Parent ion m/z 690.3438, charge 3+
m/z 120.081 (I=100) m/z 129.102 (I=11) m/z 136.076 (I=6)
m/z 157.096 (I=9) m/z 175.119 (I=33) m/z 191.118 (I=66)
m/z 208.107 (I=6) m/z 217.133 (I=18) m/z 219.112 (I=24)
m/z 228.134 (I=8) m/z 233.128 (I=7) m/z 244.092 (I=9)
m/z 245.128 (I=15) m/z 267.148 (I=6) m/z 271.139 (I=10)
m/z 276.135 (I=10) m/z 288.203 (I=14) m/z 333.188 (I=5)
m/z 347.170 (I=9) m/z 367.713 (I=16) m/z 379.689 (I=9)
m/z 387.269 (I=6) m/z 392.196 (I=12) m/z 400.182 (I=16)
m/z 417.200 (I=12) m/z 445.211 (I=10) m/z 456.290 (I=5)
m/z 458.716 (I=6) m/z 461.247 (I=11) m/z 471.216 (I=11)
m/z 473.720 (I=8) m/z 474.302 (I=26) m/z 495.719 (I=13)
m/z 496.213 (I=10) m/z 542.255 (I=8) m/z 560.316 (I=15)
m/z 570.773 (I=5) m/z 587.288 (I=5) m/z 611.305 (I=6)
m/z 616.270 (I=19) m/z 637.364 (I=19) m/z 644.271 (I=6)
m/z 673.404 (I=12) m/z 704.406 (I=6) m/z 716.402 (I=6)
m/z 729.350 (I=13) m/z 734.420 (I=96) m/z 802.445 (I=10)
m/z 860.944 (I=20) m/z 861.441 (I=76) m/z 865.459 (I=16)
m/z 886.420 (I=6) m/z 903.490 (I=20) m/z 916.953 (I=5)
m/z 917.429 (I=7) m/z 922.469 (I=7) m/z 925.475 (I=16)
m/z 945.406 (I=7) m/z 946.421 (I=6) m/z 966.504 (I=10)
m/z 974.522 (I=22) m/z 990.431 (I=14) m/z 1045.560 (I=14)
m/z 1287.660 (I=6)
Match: AFQPFFVELTMPYSVIR, carrying an aluminium ion in place of three protons (+23.958 Da) at an undetermined site (90%)
Matched peaks:
m/z 120.081 (I=100)(immonium F) m/z 129.102 (I=11)(n/a) m/z 136.076 (I=6)(immonium Y)
m/z 157.096 (I=9)(n/a) m/z 175.119 (I=33)(y1) m/z 191.118 (I=66)(a2)
m/z 208.107 (I=6)(n/a) m/z 217.133 (I=18)(int PF-CO) m/z 219.112 (I=24)(b2)
m/z 228.134 (I=8)(n/a) m/z 233.128 (I=7)(n/a) m/z 244.092 (I=9)(n/a)
m/z 245.128 (I=15)(int PF) m/z 267.148 (I=6)(n/a) m/z 271.139 (I=10)(n/a)
m/z 276.135 (I=10)(int FQ) m/z 288.203 (I=14)(y2) m/z 333.188 (I=5)(n/a)
m/z 347.170 (I=9)(b3) m/z 367.713 (I=16)(y6²⁺) m/z 379.689 (I=9)(n/a)
m/z 387.269 (I=6)(y3) m/z 392.196 (I=12)(int PFF) m/z 400.182 (I=16)(n/a)
m/z 417.200 (I=12)(n/a) m/z 445.211 (I=10)(n/a) m/z 456.290 (I=5)(y4-H2O)
m/z 458.716 (I=6)(n/a) m/z 461.247 (I=11)(n/a) m/z 471.216 (I=11)(n/a)
m/z 473.720 (I=8)(n/a) m/z 474.302 (I=26)(y4) m/z 495.719 (I=13)(n/a)
m/z 496.213 (I=10)(n/a) m/z 542.255 (I=8)(n/a) m/z 560.316 (I=15)(n/a)
m/z 570.773 (I=5)(n/a) m/z 587.288 (I=5)(n/a) m/z 611.305 (I=6)(n/a)
m/z 616.270 (I=19)(n/a) m/z 637.364 (I=19)(y5) m/z 644.271 (I=6)(n/a)
m/z 673.404 (I=12)(n/a) m/z 704.406 (I=6)(n/a) m/z 716.402 (I=6)(y6-H2O)
m/z 729.350 (I=13)(n/a) m/z 734.420 (I=96)(y6) m/z 802.445 (I=10)(n/a)
m/z 860.944 (I=20)(n/a) m/z 861.441 (I=76)(n/a) m/z 865.459 (I=16)(y7)
m/z 886.420 (I=6)(n/a) m/z 903.490 (I=20)(n/a) m/z 916.953 (I=5)(y15-H2O²⁺)
m/z 917.429 (I=7)(n/a) m/z 922.469 (I=7)(n/a) m/z 925.475 (I=16)(n/a)
m/z 945.406 (I=7)(n/a) m/z 946.421 (I=6)(n/a) m/z 966.504 (I=10)(y8)
m/z 974.522 (I=22)(n/a) m/z 990.431 (I=14)(b8) m/z 1045.560 (I=14)(n/a)
m/z 1287.660 (I=6)(n/a)

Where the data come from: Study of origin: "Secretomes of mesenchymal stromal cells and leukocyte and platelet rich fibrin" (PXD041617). The origin of the sample is Homo sapiens. The proteins were cleaved with trypsin. Fragmentation: HCD; instrument: LTQ Orbitrap Elite.